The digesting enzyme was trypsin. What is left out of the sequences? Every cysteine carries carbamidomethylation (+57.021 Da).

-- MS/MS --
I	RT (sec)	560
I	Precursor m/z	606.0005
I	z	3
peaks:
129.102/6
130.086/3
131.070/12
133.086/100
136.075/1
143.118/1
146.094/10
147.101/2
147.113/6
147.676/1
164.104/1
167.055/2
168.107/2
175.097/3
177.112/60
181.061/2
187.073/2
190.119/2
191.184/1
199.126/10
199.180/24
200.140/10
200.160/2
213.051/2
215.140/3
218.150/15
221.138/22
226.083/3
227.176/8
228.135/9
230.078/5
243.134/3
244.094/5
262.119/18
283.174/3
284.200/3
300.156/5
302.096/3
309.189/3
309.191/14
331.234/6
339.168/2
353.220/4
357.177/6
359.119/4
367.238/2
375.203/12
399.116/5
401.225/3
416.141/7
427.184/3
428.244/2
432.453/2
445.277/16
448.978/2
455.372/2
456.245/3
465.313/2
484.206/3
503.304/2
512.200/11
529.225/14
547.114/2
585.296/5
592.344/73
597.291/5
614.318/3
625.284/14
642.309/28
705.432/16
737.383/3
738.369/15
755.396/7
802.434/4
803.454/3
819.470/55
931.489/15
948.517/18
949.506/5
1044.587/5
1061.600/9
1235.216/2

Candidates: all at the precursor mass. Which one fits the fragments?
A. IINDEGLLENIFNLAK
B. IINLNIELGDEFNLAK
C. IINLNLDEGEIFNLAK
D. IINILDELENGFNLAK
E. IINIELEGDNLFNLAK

A fits best. b and y ions matched in the spectrum: 15 for A, 6 for B, 8 for C, 6 for D and 9 for E.

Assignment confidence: 0.99
Peak labels:
129.102  y1-H2O
130.086  y1-NH3
147.113  y1
187.073  EG internal
199.180  a2
200.140  y2-H2O
215.140  LE-CO internal
218.150  y2
226.083  EN-H2O internal
227.176  b2
228.135  IN internal
230.078  ND internal
243.134  LE internal
244.094  EN internal
262.119  FN internal
300.156  EGL internal
302.096  DEG internal
331.234  y3
339.168  LEN-H2O internal
353.220  y6++
357.177  LEN internal
359.119  NDE internal
375.203  NIF internal
416.141  NDEG internal
445.277  y4
456.245  b4
585.296  b5
592.344  y5
614.318  a6
625.284  b6-NH3
642.309  b6
705.432  y6
737.383  b7-H2O
738.369  b7-NH3
755.396  b7
819.470  y7
931.489  y8-NH3
948.517  y8
1044.587  y9-NH3
1061.600  y9